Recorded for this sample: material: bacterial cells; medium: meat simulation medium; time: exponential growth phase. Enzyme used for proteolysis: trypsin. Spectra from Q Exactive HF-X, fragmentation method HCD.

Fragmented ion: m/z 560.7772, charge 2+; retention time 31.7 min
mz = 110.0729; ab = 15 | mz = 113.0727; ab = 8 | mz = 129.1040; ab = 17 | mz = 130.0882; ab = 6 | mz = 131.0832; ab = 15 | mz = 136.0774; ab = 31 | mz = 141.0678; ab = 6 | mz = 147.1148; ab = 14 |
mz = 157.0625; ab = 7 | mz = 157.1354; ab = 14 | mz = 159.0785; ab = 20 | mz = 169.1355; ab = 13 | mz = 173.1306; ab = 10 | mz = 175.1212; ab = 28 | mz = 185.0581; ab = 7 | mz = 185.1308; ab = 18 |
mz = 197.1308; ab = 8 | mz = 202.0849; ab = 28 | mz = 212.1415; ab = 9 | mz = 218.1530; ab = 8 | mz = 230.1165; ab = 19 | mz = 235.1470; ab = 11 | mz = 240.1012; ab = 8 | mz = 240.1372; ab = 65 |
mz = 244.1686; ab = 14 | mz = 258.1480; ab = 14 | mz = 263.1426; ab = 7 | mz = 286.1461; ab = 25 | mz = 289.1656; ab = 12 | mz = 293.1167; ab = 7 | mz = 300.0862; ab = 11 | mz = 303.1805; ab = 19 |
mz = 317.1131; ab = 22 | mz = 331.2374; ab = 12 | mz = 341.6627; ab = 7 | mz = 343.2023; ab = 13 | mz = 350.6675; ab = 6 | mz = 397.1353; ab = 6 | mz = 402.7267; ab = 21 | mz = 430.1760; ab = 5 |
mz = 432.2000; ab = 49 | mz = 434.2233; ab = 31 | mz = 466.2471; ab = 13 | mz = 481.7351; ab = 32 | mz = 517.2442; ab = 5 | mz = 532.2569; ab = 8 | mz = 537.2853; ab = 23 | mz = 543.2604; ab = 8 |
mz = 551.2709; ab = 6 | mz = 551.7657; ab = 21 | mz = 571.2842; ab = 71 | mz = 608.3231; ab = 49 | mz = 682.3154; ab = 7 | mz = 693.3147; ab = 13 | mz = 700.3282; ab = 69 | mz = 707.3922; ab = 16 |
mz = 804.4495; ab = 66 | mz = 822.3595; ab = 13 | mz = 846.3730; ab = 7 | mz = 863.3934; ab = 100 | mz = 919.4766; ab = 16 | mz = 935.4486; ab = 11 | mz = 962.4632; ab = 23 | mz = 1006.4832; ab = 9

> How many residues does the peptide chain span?
The peptide has 10 residues.

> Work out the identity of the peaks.
175.1212 [y1 +R], 303.1805 [y2 +Q], 466.2471 [y3 +Y], 537.2853 [y4 +A], 608.3231 [y5 +A], 707.3922 [y6 +V], 804.4495 [y7 +P], 402.7267 [y7++], 919.4766 [y8 +D], 202.0849 [b2 +SN], 317.1131 [b3 +D], 185.0581 [b2-NH3], 300.0862 [b3-NH3], 136.0774 [imm(Y)]

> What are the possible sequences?
* SNDPVAAYQR (probable)
Likely interfering peptide: IAIETESNDK, 2+, precursor 560.29. Ions: 147.1148 [y1], 185.1308 [b2], 693.3147 [y6], 822.3595 [y7], 935.4486 [y8], 1006.4832 [y9]